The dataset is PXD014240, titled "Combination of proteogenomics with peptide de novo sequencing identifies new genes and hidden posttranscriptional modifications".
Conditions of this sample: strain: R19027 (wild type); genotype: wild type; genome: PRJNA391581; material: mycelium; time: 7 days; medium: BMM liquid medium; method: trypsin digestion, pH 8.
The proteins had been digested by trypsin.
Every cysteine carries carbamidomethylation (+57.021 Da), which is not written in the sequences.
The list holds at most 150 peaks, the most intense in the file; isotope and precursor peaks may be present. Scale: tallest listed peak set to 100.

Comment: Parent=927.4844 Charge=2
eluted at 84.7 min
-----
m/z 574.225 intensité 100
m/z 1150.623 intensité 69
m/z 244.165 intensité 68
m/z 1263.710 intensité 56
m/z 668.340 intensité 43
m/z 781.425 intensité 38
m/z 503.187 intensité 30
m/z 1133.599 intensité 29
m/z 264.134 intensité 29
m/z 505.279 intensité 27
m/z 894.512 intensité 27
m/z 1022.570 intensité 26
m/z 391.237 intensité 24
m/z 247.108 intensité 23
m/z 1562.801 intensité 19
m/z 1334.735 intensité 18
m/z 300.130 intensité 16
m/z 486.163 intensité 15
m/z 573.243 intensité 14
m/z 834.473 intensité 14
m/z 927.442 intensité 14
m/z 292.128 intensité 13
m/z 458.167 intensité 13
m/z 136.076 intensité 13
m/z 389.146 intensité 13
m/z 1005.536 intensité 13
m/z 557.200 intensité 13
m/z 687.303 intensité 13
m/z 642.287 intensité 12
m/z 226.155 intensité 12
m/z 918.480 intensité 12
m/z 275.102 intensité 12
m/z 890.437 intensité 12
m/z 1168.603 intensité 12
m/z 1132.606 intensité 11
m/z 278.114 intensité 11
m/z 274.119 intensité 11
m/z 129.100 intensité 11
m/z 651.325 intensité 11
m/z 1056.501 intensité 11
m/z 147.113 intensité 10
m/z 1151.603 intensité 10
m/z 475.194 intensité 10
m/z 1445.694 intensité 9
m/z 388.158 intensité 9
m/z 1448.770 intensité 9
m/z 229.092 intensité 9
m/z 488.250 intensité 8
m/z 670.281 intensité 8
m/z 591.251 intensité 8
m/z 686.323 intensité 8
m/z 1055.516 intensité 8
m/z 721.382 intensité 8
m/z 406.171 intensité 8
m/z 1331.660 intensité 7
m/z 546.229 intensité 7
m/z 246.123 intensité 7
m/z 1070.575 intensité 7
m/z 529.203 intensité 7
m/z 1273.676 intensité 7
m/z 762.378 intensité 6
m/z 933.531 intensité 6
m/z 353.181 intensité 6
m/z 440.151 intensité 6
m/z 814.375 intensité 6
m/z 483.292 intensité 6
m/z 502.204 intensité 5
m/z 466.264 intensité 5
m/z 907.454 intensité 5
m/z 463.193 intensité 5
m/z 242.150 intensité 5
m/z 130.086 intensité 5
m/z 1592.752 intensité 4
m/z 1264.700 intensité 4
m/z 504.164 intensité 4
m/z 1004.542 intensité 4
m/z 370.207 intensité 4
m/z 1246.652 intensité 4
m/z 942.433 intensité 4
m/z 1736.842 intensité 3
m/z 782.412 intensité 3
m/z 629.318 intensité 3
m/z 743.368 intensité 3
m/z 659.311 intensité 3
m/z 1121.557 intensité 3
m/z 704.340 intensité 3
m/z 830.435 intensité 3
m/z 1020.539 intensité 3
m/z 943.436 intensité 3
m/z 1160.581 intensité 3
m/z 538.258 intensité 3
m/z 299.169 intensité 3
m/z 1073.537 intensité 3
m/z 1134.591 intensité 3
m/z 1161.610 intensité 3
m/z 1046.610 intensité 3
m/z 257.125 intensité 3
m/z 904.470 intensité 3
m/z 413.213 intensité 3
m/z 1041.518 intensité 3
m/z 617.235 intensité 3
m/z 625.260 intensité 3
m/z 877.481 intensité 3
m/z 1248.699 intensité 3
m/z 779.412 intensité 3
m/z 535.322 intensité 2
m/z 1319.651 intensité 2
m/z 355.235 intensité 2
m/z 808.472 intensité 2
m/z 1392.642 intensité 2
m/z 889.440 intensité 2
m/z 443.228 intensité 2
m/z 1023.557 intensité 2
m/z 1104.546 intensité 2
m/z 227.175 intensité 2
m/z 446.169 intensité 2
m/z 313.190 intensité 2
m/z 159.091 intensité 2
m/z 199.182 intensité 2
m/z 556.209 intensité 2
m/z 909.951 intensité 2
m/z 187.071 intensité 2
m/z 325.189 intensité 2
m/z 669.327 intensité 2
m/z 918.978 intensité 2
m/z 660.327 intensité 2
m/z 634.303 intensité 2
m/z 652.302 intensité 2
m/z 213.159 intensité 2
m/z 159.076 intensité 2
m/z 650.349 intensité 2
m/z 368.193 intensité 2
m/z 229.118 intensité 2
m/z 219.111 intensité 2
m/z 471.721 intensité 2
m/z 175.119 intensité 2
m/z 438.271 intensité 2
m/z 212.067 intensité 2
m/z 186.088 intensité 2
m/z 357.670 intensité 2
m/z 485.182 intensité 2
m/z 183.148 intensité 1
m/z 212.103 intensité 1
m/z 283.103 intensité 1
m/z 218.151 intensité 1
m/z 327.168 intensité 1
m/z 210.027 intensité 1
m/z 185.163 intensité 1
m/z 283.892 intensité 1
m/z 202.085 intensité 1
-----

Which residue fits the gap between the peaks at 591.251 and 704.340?
Spacing 113.089 -> leucine or isoleucine (L/I), residue mass 113.084.

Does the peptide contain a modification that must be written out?
Nope.

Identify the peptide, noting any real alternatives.
QYNNAIQQLLYNFPK (prob. 99%)

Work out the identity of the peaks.
130.086,y1-NH3
136.076,immonium Y
147.113,y1
186.088,int NA
199.182,int LL-CO
226.155,y2-H2O
227.175,int LL
229.092,int NN
242.150,int IQ
244.165,y2
257.125,int QQ
264.134,a2
274.119,b2-H2O
275.102,b2-NH3
278.114,int YN
292.128,b2
299.169,int NAI
300.130,int NNA
313.190,int AIQ
355.235,int QLL
370.207,int IQQ
388.158,b3-H2O
389.146,b3-NH3
391.237,y3
406.171,b3
413.213,int NNAI
463.193,int YNNA
483.292,int IQQL
488.250,y4-NH3
502.204,b4-H2O
503.187,b4-NH3
505.279,y4
573.243,b5-H2O
574.225,b5-NH3
591.251,b5
668.340,y5
686.323,b6-H2O
687.303,b6-NH3
704.340,b6
781.425,y6
814.375,b7-H2O
877.481,y7-NH3
894.512,y7
918.480,precursor-H2O 2+
918.978,precursor-H2O 2+ 13C
942.433,b8-H2O
943.436,b8-H2O 13C
1005.536,y8-NH3
1022.570,y8
1055.516,b9-H2O
1056.501,b9-NH3
1073.537,b9
1133.599,y9-NH3
1150.623,y9
1168.603,b10-H2O
1263.710,y10
1331.660,b11-H2O
1334.735,y11
1448.770,y12

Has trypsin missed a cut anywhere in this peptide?
None.